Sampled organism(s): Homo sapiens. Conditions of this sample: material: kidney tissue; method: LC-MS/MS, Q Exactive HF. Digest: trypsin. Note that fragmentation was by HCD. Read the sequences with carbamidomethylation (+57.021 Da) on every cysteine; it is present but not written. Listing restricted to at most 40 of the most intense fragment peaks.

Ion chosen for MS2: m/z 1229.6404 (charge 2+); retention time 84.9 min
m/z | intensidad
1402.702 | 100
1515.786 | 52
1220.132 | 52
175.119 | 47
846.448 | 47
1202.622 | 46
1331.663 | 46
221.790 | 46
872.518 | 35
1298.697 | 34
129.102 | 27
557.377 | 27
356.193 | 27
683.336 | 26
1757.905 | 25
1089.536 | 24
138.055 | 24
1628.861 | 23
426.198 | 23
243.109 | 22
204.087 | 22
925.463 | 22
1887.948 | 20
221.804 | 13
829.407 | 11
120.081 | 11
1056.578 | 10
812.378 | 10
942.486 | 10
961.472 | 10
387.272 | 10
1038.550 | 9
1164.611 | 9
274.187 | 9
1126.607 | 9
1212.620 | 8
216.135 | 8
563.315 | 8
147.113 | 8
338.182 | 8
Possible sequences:
- QNLSKEELIAELQDCEGLIVR via the M+1 peak | good
Mods: only the fixed ones; Molecular formula: C104H177N29O37S; Theoretical neutral mass: 2456.2581 Da; Share of listed intensity explained: 72%; Source protein: D-3-phosphoglycerate dehydrogenase (PHGDH, O43175); Protein's organism: Homo sapiens; Residues whose order the peaks leave open: Q1-N2, S4-E6, C15-E16, G17-L18
Fragment ions:
y1: 175.119
internal SK: 216.135
b2: 243.109
y2: 274.187
b3-H2O: 338.182
b3: 356.193
y3: 387.272
b4-NH3: 426.198
y5: 557.377
b6-NH3: 683.336
b7-NH3: 812.378
b7: 829.407
y7: 846.448
b8-NH3: 925.463
b8: 942.486
y8: 961.472
b9-NH3: 1038.550
y9: 1089.536
b10: 1126.607
y10: 1202.622
precursor-H2O 2+: 1220.132
y11: 1331.663
y12: 1402.702
y13: 1515.786
y14: 1628.861
y15: 1757.905